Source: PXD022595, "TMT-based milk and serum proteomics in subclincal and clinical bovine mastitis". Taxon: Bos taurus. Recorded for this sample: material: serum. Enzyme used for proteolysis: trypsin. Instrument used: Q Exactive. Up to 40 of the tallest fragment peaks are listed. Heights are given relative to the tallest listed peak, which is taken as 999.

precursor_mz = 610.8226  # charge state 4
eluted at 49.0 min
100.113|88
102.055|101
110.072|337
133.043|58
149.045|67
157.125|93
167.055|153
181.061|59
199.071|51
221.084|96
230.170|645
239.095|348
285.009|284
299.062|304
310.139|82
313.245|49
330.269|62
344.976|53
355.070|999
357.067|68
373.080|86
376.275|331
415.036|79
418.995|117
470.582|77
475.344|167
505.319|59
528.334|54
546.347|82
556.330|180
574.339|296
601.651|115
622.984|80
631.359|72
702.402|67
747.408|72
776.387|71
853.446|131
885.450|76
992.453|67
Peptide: ESK[TMT6plex]PPDSSK[TMT6plex]DEC[Carbamidomethyl]M[Oxidation]VK[TMT6plex] - more likely than not, 75% / ESK[TMT6plex]PP[Oxidation]DSSK[TMT6plex]DEC[Carbamidomethyl]MVK[TMT6plex] - less likely, 5% / something else - less likely, 20%
Measured neutral mass: 2439.261 Da
Peak identities (best match):
100.113|88 (n/a)
102.055|101 (a(1))
110.072|337 (n/a)
133.043|58 (immonium C(cam))
149.045|67 (n/a)
157.125|93 (n/a)
167.055|153 (n/a)
181.061|59 (n/a)
199.071|51 (b(2)-H2O)
221.084|96 (n/a)
230.170|645 (whole tag)
239.095|348 (n/a)
285.009|284 (n/a)
299.062|304 (n/a)
310.139|82 (int PPD)
313.245|49 (n/a)
330.269|62 (n/a)
344.976|53 (n/a)
355.070|999 (n/a)
357.067|68 (n/a)
373.080|86 (n/a)
376.275|331 (y(1))
415.036|79 (n/a)
418.995|117 (n/a)
470.582|77 (n/a)
475.344|167 (y(2))
505.319|59 (n/a)
528.334|54 (n/a)
546.347|82 (a(3))
556.330|180 (b(3)-H2O)
574.339|296 (b(3))
601.651|115 (n/a)
622.984|80 (y(12) 3+)
631.359|72 (n/a)
702.402|67 (n/a)
747.408|72 (n/a)
776.387|71 (n/a)
853.446|131 (y(11)-CH4SO 2+)
885.450|76 (y(11) 2+)
992.453|67 (n/a)